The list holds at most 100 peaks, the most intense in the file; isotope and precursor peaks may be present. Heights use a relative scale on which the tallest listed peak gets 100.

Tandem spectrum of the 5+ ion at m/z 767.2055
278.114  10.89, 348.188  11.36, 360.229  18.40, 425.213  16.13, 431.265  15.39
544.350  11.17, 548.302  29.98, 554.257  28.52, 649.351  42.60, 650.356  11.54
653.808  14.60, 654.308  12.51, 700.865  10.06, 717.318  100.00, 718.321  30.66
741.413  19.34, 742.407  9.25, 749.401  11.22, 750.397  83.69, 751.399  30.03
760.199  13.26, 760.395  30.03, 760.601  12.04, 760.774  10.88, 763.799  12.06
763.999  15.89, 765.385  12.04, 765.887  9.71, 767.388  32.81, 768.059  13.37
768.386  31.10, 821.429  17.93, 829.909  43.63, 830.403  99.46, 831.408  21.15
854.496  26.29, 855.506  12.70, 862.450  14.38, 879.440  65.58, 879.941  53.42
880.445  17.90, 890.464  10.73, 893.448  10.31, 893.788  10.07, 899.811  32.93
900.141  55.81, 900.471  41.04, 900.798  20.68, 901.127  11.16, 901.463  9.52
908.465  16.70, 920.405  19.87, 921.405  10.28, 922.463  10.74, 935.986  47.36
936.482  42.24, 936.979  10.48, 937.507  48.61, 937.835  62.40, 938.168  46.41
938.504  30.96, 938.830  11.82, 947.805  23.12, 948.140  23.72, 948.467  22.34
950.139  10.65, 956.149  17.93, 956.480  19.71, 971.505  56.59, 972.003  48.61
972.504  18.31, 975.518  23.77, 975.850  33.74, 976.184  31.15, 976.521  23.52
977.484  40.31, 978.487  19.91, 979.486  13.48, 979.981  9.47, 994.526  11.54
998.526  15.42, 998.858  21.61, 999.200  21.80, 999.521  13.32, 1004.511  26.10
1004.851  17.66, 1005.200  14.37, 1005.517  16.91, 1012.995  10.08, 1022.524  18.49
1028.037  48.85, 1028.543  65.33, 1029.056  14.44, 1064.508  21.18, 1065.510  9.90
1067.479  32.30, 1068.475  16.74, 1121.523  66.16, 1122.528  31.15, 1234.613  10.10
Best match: ALEKGIEILTDMSRPVELSDRETLLNSATTSLNSK
Reliability: highly likely
Other possibilities: none
Elemental formula: C162H279N45O59S; Calculated mass: 3830.9935 Da; Error: -0.6 ppm; Share of listed intensity explained: 30%; Cleavages seen: 12 of 34; Taxon: Homo sapiens; Measured neutral mass: 3830.991 Da; Order not shown by the fragments: A1-E7, L9-E17, S19-L24, S31-L32, N33-K35
Marked peaks: 348.19 -> y(3); 548.30 -> y(5); 649.35 -> y(6); 650.36 -> y(6) isotope; 741.41 -> b(7); 750.40 -> y(7); 751.40 -> y(7) isotope; 763.80 -> p-NH3 5+; 764.00 -> p-NH3 5+ isotope; 821.43 -> y(8); 854.50 -> b(8); 855.51 -> b(8) isotope; 890.46 -> y(9)-H2O; 899.81 -> b(24) 3+; 900.14 -> b(24) 3+ isotope; 900.47 -> b(24) 3+ 2nd isotope; 900.80 -> b(24) 3+ 3rd isotope; 908.47 -> y(9); 937.51 -> b(25) 3+; 937.84 -> b(25) 3+ isotope; 938.17 -> b(25) 3+ 2nd isotope; 938.50 -> b(25) 3+ 3rd isotope; 975.52 -> y(18) 2+; 998.53 -> b(18) 2+; 1004.51 -> b(27) 3+; 1004.85 -> b(27) 3+ isotope; 1022.52 -> y(10)
Further peaks fit a co-eluting peptide: NYQEAKDAFLGSFLYEYSR/3 at m/z 767.70, with 278.11 -> b(2); 425.21 -> y(3); 554.26 -> y(4); 717.32 -> y(5); 830.40 -> y(6); 920.41 -> b(8); 1064.51 -> y(8); 1067.48 -> b(9); 1121.52 -> y(9); 1234.61 -> y(10)

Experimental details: Sample from Homo sapiens. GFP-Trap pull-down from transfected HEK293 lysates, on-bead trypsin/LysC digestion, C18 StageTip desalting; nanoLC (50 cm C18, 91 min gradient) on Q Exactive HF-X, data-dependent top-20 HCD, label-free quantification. The digestion used trypsin. Measured on Q Exactive HF-X (HCD).